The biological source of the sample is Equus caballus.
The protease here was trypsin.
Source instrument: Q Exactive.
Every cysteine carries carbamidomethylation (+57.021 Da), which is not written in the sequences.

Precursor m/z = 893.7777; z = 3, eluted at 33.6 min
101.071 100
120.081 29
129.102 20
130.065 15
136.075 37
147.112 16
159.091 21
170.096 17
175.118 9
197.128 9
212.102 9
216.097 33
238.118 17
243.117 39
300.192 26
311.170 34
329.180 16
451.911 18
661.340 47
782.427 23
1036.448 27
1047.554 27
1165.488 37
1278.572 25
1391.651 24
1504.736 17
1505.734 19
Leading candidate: ISQLTM[+15.9949]MGPTVLLIEMEDWRGDK [0.50]; ISQLTMM[+15.9949]GPTVLLIEMEDWRGDK [0.40]
Too few site-determining ions to place the modification firmly.
Source protein: Fibrinogen beta chain (FGB, F6PH38) | Position in protein: 333-355
Annotation for the leading candidate: imm. Q at 101.071; y1-18 at 129.102; y1 at 147.112; imm. W at 159.091; b3-18 at 311.170; b3 at 329.180; y5 at 661.340; y8 at 1036.448; y9 at 1165.488; y10 at 1278.572; y11 at 1391.651; y12 at 1504.736; y12 iso1 at 1505.734